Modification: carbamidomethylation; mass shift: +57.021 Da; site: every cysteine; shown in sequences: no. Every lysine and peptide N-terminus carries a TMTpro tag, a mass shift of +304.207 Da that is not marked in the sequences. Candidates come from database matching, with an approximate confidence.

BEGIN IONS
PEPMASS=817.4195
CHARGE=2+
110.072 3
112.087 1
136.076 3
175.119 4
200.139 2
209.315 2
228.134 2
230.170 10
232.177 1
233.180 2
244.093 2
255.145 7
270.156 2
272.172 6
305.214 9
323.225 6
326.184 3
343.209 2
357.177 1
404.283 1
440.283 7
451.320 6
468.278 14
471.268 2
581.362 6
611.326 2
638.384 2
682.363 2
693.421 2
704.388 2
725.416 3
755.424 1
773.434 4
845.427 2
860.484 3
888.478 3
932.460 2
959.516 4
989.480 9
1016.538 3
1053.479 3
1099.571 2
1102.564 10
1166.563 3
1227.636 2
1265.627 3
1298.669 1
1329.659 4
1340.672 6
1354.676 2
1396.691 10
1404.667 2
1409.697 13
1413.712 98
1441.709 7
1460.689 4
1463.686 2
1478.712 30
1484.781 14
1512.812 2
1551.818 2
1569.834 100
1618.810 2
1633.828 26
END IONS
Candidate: YLGSYAGM[+15.9949]QAPR [99%]
Mods: oxidation on M8; Elemental formula: C66[13C]7H113N17[15N]2O21S; Monoisotopic mass: 1632.8255 Da; Error: -0.6 ppm; Matched intensity: 31%; Bonds covered: 11 of 11; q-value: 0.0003; Neutral mass: 1632.824 Da; Order taken from the database: none
Annotated peaks:
175.119,y1+
272.172,y2+
343.209,y3+
471.268,y4+
1053.479,y10+
1166.563,y11+
468.278,b1+
581.362,b2+
638.384,b3+
725.416,b4+
888.478,b5+
959.516,b6+
1016.538,b7+
255.145,y2-NH3+
326.184,y3-NH3+
611.326,y6-CH4SO+
682.363,y7-CH4SO+
845.427,y8-CH4SO+
932.460,y9-CH4SO+
989.480,y10-CH4SO+
1102.564,y11-CH4SO+
1099.571,b8-CH4SO+
1227.636,b9-CH4SO+
1298.669,b10-CH4SO+
1441.709,b11-H2O+
440.283,a1+
860.484,a5+
1633.828,precursor+
112.087,imm(R-NH3)
136.076,imm(Y)
305.214,cleaved tag

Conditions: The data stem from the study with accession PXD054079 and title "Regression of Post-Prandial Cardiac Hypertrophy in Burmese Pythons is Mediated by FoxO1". Organism of origin: Python bivittatus. Conditions of this sample: material: heart ventricle tissue; mixed: pooled feeding timepoints (TMT multiplex). Digestion enzyme: trypsin. Data acquired on Q Exactive HF-X. The software merged each recognised isotope cluster into one peak at charge 1.